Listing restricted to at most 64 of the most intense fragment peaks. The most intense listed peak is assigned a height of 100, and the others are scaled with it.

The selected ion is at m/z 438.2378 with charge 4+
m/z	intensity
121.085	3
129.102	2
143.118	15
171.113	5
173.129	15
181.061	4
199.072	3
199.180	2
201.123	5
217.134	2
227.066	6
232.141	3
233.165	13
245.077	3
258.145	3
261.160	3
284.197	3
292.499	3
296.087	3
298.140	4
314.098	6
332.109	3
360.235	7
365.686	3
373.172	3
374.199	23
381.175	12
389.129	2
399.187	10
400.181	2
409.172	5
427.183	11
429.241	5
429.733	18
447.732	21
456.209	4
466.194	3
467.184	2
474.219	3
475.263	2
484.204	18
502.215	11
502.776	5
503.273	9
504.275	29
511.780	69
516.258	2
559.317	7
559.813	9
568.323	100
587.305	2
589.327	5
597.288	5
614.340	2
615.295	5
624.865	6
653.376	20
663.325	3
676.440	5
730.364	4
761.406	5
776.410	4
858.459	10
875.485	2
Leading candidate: EDSLGILFPFRDRGK
ID confidence: almost certain
Alternative assignments: n/a
PTMs: none | Chemical formula: C79H124N22O23 | Monoisotopic mass: 1748.9210 Da | Error: +0.6 ppm | From protein: Sal-like protein 1 (SALL1, Q9NSC2) | Organism: Homo sapiens | Measured neutral mass: 1748.922 Da | Order not fixed by the main ion series: E1-D2, P9-R11, R13-K15
Annotated peaks:
y1-H2O	129.102
int(LG-CO)	143.118
int(LG)	171.113
int(SL-CO)	173.129
int(SL)	201.123
b2-H2O	227.066
int(LF-CO)	233.165
b2	245.077
int(SLG)	258.145
int(LF)	261.160
int(LGI)	284.197
y7+++	292.499
b3-H2O	314.098
b3	332.109
y3	360.235
int(DSLG)	373.172
b4-H2O	427.183
y7-H2O++	429.241
y7-NH3++	429.733
a5	474.219
y4	475.263
b5-H2O	484.204
b5	502.215
y8-H2O++	502.776
y8++	511.780
int(PFRD)	516.258
y9-H2O++	559.317
y9-NH3++	559.813
y9++	568.323
a6	587.305
b6-H2O	597.288
y5-NH3	614.340
b6	615.295
y10++	624.865
y11++	653.376
y6-NH3	761.406
y7-NH3	858.459
y7	875.485

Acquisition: The sample under study is from Homo sapiens. Conditions of this sample: strain: U2OS; treatment: untreated; time: 0 h; extract: His10-SUMO-2 conjugate purification (denaturing). The peptides result from digestion with trypsin. The spectra were recorded with HCD fragmentation.